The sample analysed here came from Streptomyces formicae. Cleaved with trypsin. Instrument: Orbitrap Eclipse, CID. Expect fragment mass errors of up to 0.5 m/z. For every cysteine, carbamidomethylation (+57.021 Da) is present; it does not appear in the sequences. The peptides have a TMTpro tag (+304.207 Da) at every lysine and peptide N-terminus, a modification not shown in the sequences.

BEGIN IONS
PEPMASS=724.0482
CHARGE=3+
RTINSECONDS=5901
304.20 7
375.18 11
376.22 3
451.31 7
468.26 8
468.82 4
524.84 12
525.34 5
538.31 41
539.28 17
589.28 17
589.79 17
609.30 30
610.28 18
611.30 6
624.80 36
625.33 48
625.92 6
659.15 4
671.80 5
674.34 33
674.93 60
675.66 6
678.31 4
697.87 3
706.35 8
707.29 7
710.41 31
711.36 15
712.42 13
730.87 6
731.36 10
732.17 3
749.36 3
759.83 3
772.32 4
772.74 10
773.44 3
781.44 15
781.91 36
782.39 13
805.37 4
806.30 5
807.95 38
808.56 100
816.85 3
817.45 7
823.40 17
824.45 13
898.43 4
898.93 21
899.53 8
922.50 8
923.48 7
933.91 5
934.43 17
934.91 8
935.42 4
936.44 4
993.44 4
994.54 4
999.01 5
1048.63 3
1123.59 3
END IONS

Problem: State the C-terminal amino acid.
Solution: Residue: arginine (R).

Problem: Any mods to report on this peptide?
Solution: No modifications to list.

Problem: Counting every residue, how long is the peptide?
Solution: Residue count: 19.

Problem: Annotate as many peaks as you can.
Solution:
304.20: y2+ +ER
375.18: y3+ +A
538.31: y4+ +Y
609.30: y5+ +A
710.41: y6+ +T
823.40: y7+ +L
922.50: y8+ +V
993.44: y9+ +A
678.31: b5+
749.36: b6+ +A
1048.63: b9+ +GEL
524.84: b9++
589.79: b10++ +E
624.80: b11++ +A
674.34: b12++ +V
730.87: b13++ +L
781.91: b14++ +T
898.93: b16++ +AY
934.43: b17++ +A
807.95: b15-H2O++
539.28: y4+ isotope

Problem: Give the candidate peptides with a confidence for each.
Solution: ASSGAAGELEAVLTAYAER
P(correct): 99%

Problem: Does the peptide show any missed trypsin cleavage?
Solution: No site was missed.

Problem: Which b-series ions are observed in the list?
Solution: b5, b6, b9, b10, b11, b12, b13, b14, b16 and b17.